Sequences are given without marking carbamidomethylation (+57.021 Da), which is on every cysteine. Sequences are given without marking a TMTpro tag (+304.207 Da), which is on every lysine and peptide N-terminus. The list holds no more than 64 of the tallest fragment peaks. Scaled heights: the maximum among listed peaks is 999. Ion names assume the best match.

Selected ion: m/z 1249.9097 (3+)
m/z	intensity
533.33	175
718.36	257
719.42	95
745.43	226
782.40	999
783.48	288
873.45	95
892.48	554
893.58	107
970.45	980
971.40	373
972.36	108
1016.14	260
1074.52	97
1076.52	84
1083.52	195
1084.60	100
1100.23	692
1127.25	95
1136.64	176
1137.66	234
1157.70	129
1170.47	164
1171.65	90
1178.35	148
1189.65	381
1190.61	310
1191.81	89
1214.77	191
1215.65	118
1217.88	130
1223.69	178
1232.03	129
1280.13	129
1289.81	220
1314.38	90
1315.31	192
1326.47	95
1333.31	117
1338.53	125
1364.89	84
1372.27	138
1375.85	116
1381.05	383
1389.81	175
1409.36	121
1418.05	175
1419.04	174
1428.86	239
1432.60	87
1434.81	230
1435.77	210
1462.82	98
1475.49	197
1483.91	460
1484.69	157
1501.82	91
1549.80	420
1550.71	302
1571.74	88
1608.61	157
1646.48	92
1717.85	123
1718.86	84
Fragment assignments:
b2: 533.33
b4: 745.43
y6: 782.40
y6 isotope: 783.48
y15^2+: 873.45
b5: 892.48
b5 isotope: 893.58
y8: 970.45
y8 isotope: 971.40
y18^2+: 1016.14
b7: 1076.52
y9: 1083.52
y9 isotope: 1084.60
y20^2+: 1100.23
y21^2+: 1157.70
y10: 1170.47
b8: 1189.65
b8 isotope: 1190.61
y23^2+: 1280.13
b21^2+: 1289.81
b22^2+: 1333.31
b23^2+: 1389.81
b24-H2O^2+: 1409.36
b24^2+: 1418.05
y26^2+: 1428.86
b10: 1434.81
b10 isotope: 1435.77
b25^2+: 1483.91
y13: 1501.82
b11: 1549.80
b11 isotope: 1550.71
b13: 1717.85
b13 isotope: 1718.86
Candidates:
1. DLPDFPSINMDPAGLDDEDDTSIGMPSLM(+15.99)YR | secure
Elemental formula: C154[13C]7H248N36[15N]2O58S3 | Theoretical neutral mass: 3746.6962 Da | Mass error: +2.9 ppm | Species: Homo sapiens | Neutral mass: 3746.707 Da | Residues whose order the peaks leave open: D1-L2, P3-D4, P6-S7, N9-M10, P12-A13, G14-D16, D17-E18, D19-T21, P26-R31

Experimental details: Source species: Homo sapiens. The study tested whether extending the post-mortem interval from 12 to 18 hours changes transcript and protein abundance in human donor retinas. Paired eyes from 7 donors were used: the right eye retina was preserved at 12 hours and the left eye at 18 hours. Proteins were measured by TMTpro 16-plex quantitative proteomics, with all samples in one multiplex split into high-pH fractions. Conditions of this sample: material: retina (macular punch inferior to fovea); mixed in multiplex: post-mortem interval 12 h and 18 h, 7 donors; fraction: high pH fraction 23% acetonitrile. The digesting enzyme was trypsin. For these measurements the instrument was Orbitrap Eclipse and fragmentation was done by CID. Low-resolution MS/MS; allow 0.5 m/z on fragment masses.